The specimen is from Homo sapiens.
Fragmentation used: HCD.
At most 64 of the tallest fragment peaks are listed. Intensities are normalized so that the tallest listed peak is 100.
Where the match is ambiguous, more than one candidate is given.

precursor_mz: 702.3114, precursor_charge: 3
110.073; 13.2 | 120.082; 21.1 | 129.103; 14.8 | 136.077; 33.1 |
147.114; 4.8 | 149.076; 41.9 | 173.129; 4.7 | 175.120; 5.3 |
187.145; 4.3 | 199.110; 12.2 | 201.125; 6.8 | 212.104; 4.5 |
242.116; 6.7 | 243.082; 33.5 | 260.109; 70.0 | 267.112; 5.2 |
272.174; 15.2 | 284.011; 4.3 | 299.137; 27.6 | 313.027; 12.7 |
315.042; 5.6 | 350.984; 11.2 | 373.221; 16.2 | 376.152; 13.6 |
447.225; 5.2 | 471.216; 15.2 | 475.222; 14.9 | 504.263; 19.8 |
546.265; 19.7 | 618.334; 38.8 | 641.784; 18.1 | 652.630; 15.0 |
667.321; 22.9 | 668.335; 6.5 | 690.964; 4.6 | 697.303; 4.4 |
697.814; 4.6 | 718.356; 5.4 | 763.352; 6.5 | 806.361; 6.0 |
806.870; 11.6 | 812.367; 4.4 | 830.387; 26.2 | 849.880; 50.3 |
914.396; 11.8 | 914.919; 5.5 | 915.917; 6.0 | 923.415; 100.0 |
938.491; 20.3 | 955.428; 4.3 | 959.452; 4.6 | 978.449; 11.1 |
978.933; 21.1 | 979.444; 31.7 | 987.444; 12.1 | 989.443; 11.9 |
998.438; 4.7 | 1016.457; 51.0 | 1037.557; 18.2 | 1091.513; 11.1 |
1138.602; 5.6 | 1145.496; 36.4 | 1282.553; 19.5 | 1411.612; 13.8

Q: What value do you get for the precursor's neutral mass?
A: 2103.912 Da = 3 × (m/z − 1.00728).

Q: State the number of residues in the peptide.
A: Number of residues: 17.

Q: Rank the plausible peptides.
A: MQFSSLEHEGEYYMTPR, probability 99%

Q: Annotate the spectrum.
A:
110.073: immonium H
120.082: immonium F
136.077: immonium Y
173.129: int. SL-CO
175.120: y1+
199.110: int. TP
201.125: int. SL
243.082: b2-NH3+
260.109: b2+
267.112: int. EH
272.174: y2+
373.221: y3+
471.216: y7-H2O++
504.263: y4+
641.784: y10++
667.321: y5+
697.303: y11-H2O++
806.361: y13++
830.387: y6+
849.880: y14++
923.415: y15++
978.933: y16-NH3++
979.444: y16-NH3++ M+1
987.444: y16++
998.438: y8-H2O+
1016.457: y8+
1145.496: y9+
1282.553: y10+
1411.612: y11+